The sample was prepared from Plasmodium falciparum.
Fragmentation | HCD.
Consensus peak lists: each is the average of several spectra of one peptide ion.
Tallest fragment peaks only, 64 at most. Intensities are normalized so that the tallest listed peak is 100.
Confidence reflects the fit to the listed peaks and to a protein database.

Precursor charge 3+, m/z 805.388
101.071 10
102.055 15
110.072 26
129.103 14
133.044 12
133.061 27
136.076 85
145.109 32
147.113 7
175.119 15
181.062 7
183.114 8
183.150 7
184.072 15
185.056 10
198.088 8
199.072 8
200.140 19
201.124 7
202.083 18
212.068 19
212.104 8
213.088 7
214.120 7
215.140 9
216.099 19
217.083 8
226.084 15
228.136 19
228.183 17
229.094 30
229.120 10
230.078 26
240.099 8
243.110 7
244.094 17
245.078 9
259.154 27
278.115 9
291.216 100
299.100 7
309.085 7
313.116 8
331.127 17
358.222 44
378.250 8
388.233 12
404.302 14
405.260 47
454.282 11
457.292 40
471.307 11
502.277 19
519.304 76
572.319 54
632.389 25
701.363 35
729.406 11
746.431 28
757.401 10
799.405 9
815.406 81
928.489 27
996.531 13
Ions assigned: 291.216 y1, 136.076 Y immonium, 815.406 b6, 519.304 y3, 572.319 b4, 405.260 y2, 358.222 b2, 457.292 b3, 701.363 b5, 145.109 intact tag, 229.094 internal NN, 746.431 y5, 259.154 b1, 928.489 b7, 230.078 internal ND, 632.389 y4, 200.140 internal NI-CO, 228.136 internal NI, 216.099 internal TN, 502.277 y3-NH3, 202.083 internal ND-CO, 331.127 internal TND, 244.094 internal EN, 102.055 E immonium, 226.084 internal EN-H2O, 996.531 y7, 388.233 y2-NH3, 133.044 C(cam) immonium, 729.406 y5-NH3, 245.078 internal DE, 215.140 internal IT, 278.115 internal YN, 198.088 internal TN-H2O, 217.083 internal DE-CO, 313.116 internal TND-H2O
Peptide: [iTRAQ4plex]-NVVDENITNDC[Carbamidomethyl]SYNINNK[iTRAQ4plex] [99%]
Modified residues: an iTRAQ 4-plex tag on the N-terminus, carbamidomethylation on C11 and an iTRAQ 4-plex tag on K18
Molecular formula: C94[13C]6H160N28[15N]2O37S
Monoisotopic mass: 2413.1423 Da
Share of listed intensity explained: 76%
Cleavages seen: 13 of 17
Order taken from the database: T8-C11, S12-Y13